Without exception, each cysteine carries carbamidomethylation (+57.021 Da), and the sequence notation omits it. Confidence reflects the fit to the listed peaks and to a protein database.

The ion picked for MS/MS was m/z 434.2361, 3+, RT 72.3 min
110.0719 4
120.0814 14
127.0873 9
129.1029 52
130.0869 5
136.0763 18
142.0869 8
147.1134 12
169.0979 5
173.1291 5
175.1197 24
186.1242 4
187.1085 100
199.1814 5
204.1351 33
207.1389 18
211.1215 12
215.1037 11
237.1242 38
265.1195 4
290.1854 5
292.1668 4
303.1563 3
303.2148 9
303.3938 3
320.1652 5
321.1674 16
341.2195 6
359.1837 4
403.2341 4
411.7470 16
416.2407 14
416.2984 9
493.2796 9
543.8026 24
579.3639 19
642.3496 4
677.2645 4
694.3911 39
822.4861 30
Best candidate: DVTYKDYLKR
Confidence: confident
Elemental formula: C59H93N15O18; Calculated monoisotopic mass: 1299.6823 Da; Precursor error: +3.2 ppm; Intensity explained: 60%; Cleavages seen: 8 of 9; Protein: Acyl-coenzyme A oxidase (Acox3, B7Z028); Organism: Drosophila melanogaster; Precursor neutral mass: 1299.686 Da; Order taken from the database: D1-V2
Peaks accounted for:
187.1085: a_2
694.3911: y_5
237.1242: int. TY-CO
822.4861: y_6
175.1197: y_1
543.8026: y_8++
579.3639: y_4
136.0763: imm(Y)
411.7470: y_6++
215.1037: b_2
303.2148: y_2
416.2984: y_3
493.2796: y_7++
290.1854: y_4++
292.1668: int. YK
403.2341: y_6-NH3++
265.1195: int. TY

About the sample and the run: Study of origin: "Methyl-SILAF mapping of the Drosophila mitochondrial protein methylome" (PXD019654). The sample was sourced from Drosophila melanogaster. The protease used was trypsin. Fragmentation type: HCD.